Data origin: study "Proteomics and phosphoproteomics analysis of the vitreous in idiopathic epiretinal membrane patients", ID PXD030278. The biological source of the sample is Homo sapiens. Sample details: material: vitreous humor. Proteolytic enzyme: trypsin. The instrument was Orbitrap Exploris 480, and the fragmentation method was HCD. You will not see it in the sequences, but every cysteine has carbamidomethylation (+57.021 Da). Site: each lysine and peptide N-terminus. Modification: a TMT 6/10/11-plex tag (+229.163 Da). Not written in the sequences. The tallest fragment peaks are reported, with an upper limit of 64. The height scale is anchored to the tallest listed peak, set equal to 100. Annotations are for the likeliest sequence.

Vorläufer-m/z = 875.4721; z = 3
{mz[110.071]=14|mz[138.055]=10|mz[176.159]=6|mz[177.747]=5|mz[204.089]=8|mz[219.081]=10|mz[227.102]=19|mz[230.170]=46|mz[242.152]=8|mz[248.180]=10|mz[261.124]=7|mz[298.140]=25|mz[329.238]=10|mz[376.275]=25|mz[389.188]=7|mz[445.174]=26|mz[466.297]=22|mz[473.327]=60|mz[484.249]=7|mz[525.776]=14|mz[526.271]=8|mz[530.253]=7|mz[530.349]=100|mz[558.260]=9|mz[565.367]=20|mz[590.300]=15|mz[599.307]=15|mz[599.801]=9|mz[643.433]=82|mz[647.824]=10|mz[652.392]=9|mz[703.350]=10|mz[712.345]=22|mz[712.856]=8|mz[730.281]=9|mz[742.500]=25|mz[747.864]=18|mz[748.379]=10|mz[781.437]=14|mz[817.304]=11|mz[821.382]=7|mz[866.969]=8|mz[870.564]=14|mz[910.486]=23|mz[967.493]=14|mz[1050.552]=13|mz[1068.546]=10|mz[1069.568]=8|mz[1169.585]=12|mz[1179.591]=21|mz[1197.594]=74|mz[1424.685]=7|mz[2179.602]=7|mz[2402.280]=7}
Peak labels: imm H (110.071), int AM(+15.99) (219.081), int EP (227.102), tag ion (230.170), int M(+15.99)L (261.124), int PEA (298.140), b(1) (329.238), y(1) (376.275), int PEAM(+15.99) (445.174), b(2) (466.297), y(2) (473.327), b(7) 2+ (484.249), b(8)-H2O 2+ (525.776), y(3) (530.349), int PEAM(+15.99)L (558.260), b(3) (565.367), b(9)-H2O 2+ (590.300), b(9) 2+ (599.307), y(4) (643.433), b(10) 2+ (647.824), b(4) (652.392), b(11)-H2O 2+ (703.350), b(11) 2+ (712.345), y(5) (742.500), b(12) 2+ (747.864), b(5) (781.437), b(13) 2+ (821.382), y(6) (870.564), b(6) (910.486), b(7) (967.493), b(8)-H2O (1050.552), b(8) (1068.546), b(9)-H2O (1179.591), b(9) (1197.594)
Peptide: VHVSEEGTEPEAM(+15.99)LQVLGPK
How sure: high, 99%
Modified residues: oxidation on M13 | Explained intensity: 83% | Cleavages seen: 19 of 19 | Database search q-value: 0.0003 | Measured neutral mass: 2623.394 Da | Order taken from the database: none